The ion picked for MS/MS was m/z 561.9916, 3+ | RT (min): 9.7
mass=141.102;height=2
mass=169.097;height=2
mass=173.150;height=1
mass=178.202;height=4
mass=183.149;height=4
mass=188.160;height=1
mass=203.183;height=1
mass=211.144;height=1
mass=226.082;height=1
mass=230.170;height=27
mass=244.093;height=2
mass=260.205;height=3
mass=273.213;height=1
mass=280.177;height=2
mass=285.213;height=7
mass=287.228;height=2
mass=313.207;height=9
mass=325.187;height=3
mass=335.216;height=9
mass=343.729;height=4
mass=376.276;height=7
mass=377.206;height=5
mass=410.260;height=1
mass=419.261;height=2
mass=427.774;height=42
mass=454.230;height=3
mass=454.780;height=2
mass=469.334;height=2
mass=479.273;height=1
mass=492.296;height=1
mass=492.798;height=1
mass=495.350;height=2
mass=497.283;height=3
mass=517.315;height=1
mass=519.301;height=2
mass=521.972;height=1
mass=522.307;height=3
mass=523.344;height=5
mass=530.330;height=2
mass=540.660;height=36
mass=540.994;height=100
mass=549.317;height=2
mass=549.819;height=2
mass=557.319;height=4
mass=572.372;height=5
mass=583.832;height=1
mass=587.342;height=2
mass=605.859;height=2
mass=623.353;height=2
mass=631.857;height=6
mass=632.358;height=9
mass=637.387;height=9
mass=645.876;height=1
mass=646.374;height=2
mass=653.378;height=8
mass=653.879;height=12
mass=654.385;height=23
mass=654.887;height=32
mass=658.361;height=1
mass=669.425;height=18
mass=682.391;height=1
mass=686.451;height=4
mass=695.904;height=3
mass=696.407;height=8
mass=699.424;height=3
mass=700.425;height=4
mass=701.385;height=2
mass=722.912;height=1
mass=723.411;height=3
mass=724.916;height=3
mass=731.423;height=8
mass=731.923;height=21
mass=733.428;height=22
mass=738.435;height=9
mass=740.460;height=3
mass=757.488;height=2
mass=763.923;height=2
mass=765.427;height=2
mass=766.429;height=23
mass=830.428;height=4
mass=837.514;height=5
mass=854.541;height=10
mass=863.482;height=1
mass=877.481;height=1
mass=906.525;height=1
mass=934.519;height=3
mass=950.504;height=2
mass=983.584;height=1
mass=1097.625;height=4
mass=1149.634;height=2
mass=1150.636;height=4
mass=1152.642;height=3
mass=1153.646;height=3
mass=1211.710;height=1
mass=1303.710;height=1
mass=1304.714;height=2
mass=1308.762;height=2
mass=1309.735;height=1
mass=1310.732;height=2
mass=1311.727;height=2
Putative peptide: [TMT6plex]-M[Oxidation]PINEPAPGRK[TMT6plex]
Certainty: 99%
Chemical formula: C68[13C]8H128N18[15N]2O20S | Error: -0.8 ppm | Protein's organism: Mus musculus | Observed mass: 1682.953 Da
Explained peaks:
376.276 → y1
686.451 → y4
343.729 → y4++
757.488 → y5
854.541 → y6
427.774 → y6++
983.584 → y7
492.296 → y7++
1097.625 → y8
549.317 → y8++
605.859 → y9++
654.385 → y10++
377.206 → b1
587.342 → b3
701.385 → b4
830.428 → b5
572.372 → y3-NH3
669.425 → y4-NH3
335.216 → y4-NH3++
740.460 → y5-NH3
837.514 → y6-NH3
419.261 → y6-NH3++
645.876 → y10-NH3++
410.260 → b2-CH4SO
523.344 → b3-CH4SO
637.387 → b4-CH4SO
766.429 → b5-CH4SO
863.482 → b6-CH4SO
934.519 → b7-CH4SO
540.660 → prec-CH4SO+++
325.187 → internal PIN
454.230 → internal PINE
479.273 → internal PAPGR
230.170 → cleaved tag
492.798 → y7++ M+1
549.819 → y8++ M+1
646.374 → y10-NH3++ M+1
654.887 → y10++ M+1

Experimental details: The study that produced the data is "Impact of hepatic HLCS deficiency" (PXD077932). The sample material stems from Mus musculus. Sample details: run type: fraction series; material: liver; genotype: Hlcs floxed; time: 24 h fasted; tmt mix: eGFP-injected control and iCre-injected Hlcs liver knockout; fraction: 1. Proteins were subjected to digestion with trypsin. Measured on Orbitrap Fusion Lumos (HCD).